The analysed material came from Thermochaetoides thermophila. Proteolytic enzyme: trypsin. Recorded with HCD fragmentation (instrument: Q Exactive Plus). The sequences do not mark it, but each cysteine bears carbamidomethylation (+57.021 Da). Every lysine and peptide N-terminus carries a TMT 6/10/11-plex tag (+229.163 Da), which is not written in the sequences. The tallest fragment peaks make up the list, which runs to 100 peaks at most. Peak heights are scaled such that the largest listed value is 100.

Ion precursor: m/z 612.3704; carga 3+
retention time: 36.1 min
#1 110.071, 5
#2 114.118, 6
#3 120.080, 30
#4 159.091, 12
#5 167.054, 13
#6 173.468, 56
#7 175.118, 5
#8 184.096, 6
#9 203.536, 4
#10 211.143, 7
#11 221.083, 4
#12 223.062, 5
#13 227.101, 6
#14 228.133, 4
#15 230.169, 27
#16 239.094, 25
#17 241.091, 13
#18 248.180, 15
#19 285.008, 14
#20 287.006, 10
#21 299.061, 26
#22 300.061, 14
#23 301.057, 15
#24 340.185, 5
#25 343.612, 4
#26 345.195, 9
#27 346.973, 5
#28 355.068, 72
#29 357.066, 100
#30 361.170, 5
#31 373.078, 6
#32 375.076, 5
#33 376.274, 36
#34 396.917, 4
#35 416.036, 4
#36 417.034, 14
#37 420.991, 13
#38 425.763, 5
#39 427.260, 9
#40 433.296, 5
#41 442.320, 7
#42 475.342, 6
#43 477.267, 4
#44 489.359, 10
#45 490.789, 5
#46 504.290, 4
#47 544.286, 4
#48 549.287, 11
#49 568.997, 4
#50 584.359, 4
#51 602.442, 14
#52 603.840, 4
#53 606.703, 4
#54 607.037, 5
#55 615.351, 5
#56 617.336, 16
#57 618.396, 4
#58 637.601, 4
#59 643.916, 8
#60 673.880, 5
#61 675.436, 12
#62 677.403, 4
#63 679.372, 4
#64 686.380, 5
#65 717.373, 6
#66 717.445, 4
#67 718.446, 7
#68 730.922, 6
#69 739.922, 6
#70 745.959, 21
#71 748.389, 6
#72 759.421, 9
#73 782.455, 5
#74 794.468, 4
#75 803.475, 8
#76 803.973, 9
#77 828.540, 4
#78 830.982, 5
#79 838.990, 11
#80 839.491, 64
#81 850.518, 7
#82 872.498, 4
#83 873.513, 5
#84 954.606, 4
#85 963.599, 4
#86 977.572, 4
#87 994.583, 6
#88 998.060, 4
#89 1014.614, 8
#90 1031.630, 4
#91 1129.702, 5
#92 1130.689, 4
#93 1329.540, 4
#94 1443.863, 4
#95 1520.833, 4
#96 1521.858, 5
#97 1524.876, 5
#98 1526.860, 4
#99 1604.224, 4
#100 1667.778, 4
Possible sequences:
- DGFPLILPELLK + a sodium ion in place of a proton (+21.982 Da) (site open), probability 90%
Protein: Importin N-terminal domain-containing protein (CTHT_0048410, G0SB02)
Residues: 803-814
Ion assignments:
376.274,y1
120.080,imm(F)
230.169,whole tag
745.959,y11 2+
602.442,y3
549.287,b3
489.359,y2
759.421,b5
345.195,b1
643.916,y9 2+
850.518,y5
425.763,y5 2+
717.445,y10 2+
963.599,y6
872.498,b6